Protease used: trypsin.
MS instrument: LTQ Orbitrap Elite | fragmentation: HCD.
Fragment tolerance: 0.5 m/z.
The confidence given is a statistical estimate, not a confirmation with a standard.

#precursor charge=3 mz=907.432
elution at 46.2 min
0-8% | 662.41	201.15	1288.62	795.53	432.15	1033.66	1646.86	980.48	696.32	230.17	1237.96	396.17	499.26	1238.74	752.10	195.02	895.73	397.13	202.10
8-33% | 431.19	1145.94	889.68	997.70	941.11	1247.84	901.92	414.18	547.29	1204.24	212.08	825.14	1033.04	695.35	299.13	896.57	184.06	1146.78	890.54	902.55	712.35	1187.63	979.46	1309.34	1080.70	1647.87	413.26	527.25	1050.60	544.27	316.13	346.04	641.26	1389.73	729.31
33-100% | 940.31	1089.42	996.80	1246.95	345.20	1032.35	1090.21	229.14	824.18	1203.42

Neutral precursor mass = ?
That works out to 2719.274 Da: (m/z − 1.00728) × 3.

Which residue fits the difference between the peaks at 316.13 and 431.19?
Here the gap is 115.06, a match for aspartate (D) with its residue mass of 115.03.

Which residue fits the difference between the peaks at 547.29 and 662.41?
Gap of 115.12 observed, consistent with residue mass 115.03 for aspartate (D).

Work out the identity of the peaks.
940.31 (y18^2); 1089.42 (y21^2); 996.80 (y19^2); 1246.95 (y24^2); 345.20 (y3); 1032.35 (y20^2); 229.14 (b2); 824.18 (y16^2); 1203.42 (y23^2); 431.19 (b4); 1145.94 (y22^2); 889.68 (y17^2); 414.18 (b4-NH3); 547.29 (y5); 212.08 (b2-NH3); 695.35 (y13^2); 299.13 (b3-NH3); 712.35 (b7-NH3); 1187.63 (y11); 979.46 (y9); 413.26 (b4-H2O); 527.25 (b5-NH3); 1050.60 (y10); 544.27 (b5); 316.13 (b3); 641.26 (b6-NH3); 1389.73 (y13); 729.31 (b7); 662.41 (y6); 201.15 (a2); 1288.62 (y12); 795.53 (y15^2); 432.15 (b4+i); 1033.66 (y10-NH3); 1646.86 (y16); 752.10 (y14^2)

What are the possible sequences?
NNSDINAITMGSLTTHAAFVDSDPTK, probability 99%

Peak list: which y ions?
y3, y5, y6, y9, y10, y11, y12, y13, y14, y15, y16, y17, y18, y19, y20, y21, y22, y23 and y24.

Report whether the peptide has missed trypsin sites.
No missed sites.

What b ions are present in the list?
b2, b3, b4, b5 and b7.

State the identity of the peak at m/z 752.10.
The signal at m/z 752.10 is annotated y14^2: the last 14 residues (LTTHAAFVDSDPTK), charge 2+.